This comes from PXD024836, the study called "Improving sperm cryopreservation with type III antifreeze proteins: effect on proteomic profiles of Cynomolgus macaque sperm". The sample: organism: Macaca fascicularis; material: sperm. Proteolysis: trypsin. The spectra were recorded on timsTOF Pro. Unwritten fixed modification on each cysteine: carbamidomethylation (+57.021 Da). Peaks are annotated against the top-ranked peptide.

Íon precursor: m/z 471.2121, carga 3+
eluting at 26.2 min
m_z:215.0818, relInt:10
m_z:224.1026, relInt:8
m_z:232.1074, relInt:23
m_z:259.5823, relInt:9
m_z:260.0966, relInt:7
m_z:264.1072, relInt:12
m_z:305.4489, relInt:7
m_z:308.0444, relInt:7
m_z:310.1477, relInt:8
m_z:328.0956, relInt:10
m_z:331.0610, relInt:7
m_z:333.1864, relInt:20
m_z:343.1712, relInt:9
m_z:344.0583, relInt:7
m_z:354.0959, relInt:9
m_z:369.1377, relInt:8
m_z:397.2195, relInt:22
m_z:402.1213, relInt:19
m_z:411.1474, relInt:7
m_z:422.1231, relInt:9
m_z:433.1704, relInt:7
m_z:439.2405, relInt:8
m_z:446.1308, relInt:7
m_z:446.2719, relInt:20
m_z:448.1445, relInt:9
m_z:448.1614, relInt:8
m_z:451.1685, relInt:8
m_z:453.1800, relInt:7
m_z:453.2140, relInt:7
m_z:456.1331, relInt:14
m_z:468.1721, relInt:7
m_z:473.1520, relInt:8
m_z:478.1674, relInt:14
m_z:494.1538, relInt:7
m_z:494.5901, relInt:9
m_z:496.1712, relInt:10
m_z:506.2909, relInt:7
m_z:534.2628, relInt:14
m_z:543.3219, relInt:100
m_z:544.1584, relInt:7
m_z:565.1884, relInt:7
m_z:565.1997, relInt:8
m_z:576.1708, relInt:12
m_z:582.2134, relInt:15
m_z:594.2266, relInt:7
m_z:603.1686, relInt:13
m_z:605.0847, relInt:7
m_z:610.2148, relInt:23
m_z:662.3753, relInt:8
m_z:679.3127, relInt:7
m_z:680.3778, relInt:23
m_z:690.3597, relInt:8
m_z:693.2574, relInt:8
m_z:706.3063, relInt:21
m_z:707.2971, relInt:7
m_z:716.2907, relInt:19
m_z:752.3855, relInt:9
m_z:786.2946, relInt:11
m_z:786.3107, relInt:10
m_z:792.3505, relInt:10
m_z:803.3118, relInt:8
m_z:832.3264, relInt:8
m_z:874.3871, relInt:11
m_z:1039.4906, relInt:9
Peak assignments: 232.11: a2, 333.19: y2, 446.27: y3, 543.32: y4, 680.38: y5
Proposed peptides: {"CVNGDDAHPLWK": "toss-up, 60%"}